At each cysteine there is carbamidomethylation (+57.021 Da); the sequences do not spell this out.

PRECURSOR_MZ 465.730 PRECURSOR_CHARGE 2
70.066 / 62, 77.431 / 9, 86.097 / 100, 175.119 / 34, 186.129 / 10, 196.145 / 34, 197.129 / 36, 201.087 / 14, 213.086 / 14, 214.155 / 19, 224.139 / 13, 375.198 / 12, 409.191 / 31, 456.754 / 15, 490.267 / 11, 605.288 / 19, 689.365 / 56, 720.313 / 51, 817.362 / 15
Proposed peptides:
- LPDDLSDR - 99%
Calculated monoisotopic mass: 929.4454 Da
Cleavages seen: 5 of 7
Fragment matches: P immonium 70.066, L/I immonium 86.097, y1 175.119, internal-PD 213.086, y7++ 409.191, y4 490.267, y5 605.288, y6 720.313, y7 817.362

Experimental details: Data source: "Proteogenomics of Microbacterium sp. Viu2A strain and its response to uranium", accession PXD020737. The sample was obtained from Microbacterium sp. Recorded for this sample: strain: Viu2A. enzyme=trypsin. Mass spectrometer used: Q Exactive HF.